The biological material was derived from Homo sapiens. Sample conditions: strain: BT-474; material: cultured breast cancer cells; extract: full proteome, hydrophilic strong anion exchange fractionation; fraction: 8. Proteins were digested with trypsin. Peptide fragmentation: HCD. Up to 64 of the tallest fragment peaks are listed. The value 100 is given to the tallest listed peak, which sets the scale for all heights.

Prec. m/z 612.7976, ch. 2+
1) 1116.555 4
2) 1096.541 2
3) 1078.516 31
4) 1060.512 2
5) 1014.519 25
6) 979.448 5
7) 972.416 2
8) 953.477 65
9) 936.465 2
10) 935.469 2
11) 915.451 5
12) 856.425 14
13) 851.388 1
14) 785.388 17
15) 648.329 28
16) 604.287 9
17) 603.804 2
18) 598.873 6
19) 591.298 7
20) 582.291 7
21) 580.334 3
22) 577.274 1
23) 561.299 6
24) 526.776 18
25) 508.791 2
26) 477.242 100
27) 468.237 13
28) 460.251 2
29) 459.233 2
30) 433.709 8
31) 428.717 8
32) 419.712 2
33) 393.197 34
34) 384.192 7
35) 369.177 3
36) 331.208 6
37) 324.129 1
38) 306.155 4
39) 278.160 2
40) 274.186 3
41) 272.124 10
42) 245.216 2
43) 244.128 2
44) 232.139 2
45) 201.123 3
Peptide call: (carb)-EVPAHSTEVGR
Estimated confidence: 99%
Other contenders: none found
Calculated monoisotopic mass: 1223.5895 Da
Precursor mass error: -7.2 ppm
Protein match: Leucine-rich repeat flightless-interacting protein 1 (LRRFIP1, Q32MZ4)
Position in protein: 486-496
Taxon: Homo sapiens
Measured neutral mass: 1223.581 Da
Order not fixed by the main ion series: G10-R11
Explained peaks: y2+ = 232.139, a2+ = 244.128, b2+ = 272.124, int. PAH = 306.155, y3+ = 331.208, b3+ = 369.177, y7-H2O++ = 384.192, y7++ = 393.197, y8-H2O++ = 419.712, y8++ = 428.717, y4+ = 460.251, y9-H2O++ = 468.237, y9++ = 477.242, y10++ = 526.776, y5+ = 561.299, b5+ = 577.274, precursor-NH3++ = 604.287, y6+ = 648.329, y7+ = 785.388, y8+ = 856.425, y9-H2O+ = 935.469, y9-H2O+ 13C = 936.465, y9+ = 953.477